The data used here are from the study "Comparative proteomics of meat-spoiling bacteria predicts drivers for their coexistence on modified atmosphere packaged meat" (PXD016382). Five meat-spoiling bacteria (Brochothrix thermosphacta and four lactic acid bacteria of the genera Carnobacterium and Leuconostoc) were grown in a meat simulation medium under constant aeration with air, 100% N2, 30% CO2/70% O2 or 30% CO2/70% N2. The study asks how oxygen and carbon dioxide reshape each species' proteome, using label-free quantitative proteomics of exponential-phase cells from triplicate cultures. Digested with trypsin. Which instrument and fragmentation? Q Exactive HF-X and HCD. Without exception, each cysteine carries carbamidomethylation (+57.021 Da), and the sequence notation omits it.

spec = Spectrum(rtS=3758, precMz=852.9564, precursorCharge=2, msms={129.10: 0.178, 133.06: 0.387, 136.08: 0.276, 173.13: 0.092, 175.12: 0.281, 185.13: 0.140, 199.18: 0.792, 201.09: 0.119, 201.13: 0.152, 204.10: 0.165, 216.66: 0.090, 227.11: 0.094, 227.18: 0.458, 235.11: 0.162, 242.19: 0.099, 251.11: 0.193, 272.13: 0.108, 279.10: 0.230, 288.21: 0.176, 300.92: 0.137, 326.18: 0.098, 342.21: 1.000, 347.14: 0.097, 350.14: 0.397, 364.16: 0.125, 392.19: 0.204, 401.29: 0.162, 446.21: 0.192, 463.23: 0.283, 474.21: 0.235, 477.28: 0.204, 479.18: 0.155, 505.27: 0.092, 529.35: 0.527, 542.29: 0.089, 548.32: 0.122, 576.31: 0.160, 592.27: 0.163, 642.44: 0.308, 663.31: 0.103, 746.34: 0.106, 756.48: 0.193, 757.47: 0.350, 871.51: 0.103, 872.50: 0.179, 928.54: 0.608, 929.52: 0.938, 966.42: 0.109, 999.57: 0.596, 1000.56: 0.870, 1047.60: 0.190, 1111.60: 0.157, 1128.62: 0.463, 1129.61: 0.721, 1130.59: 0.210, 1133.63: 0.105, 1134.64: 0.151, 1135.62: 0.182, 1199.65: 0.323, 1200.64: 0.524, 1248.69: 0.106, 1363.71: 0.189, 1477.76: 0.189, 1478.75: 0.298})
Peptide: LLDYAEAGDN(deam)IGALLR
Probability: 0.85
Close rivals: none
Molecular formula: C75H121N19O26; Calculated mass: 1703.8730 Da; Precursor mass error: +14.8 ppm; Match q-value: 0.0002; Source protein: Elongation factor Tu (tuf, A0A1D2KGU1); Organism: Brochothrix thermosphacta; Measured neutral mass: 1703.898 Da; Order not shown by the fragments: G12-A13
Annotation:
136.08	imm. Y
175.12	y1
199.18	a2
227.18	b2
272.13	int. AEA
288.21	y2
342.21	b3
350.14	int. DYA
364.16	int. YAE
392.19	int. LDY
401.29	y3
463.23	int. LDYA
477.28	a4
505.27	b4
529.35	y5
548.32	a5
576.31	b5
642.44	y6
757.47	y7
872.50	y8
929.52	y9
1000.56	y10
1111.60	y11-H2O
1129.61	y11
1200.64	y12
1363.71	y13
1478.75	y14